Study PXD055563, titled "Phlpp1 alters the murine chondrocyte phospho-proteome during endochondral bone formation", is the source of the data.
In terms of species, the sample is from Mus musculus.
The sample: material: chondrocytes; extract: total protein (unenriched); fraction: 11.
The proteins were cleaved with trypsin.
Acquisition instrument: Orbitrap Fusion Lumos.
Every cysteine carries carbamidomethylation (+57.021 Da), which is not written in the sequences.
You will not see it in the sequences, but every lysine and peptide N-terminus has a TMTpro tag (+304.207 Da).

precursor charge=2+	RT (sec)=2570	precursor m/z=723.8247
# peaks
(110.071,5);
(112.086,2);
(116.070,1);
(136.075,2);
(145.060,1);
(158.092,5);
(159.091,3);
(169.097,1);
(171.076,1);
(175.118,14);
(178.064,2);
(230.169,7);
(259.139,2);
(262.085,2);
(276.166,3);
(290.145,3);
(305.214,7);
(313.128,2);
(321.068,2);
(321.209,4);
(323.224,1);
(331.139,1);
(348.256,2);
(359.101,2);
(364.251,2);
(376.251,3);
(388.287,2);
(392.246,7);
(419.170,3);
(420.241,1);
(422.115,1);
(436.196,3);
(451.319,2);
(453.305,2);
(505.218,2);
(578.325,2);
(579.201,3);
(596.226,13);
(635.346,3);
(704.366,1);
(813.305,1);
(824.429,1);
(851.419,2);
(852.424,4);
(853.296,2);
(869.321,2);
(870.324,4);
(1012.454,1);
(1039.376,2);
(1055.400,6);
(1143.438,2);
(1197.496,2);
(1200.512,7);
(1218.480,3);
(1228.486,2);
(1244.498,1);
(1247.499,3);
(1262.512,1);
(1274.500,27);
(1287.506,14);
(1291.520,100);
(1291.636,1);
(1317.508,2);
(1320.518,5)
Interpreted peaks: 175.12 y1 +R; 276.17 y2 +T; 436.20 y3 +C; 596.23 y4 +C; 869.32 y7 +GSE; 1055.40 y8 +W; 392.25 b1 +S; 578.33 b2 +W; 635.35 b3 +G; 851.42 b5 +SE; 158.09 y1-NH3; 259.14 y2-NH3; 419.17 y3-NH3; 579.20 y4-NH3; 704.37 b4-H2O; 364.25 a1; 313.13 int(WGS-H2O); 331.14 int(WGS); 422.12 int(CCT); 112.09 Imm-R-NH3; 159.09 Imm-W; 305.21 cleaved tag
Interpretation: SWGSECCTR
Posterior probability: 0.99
Modifications: only the fixed ones
Backbone bonds with an ion: 7 of 8
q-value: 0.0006
Protein: Small ribosomal subunit protein eS8 (Rps8, P62242)
Residues: 66-74
Taxon: Mus musculus
Cleavage: one end was not made by the enzyme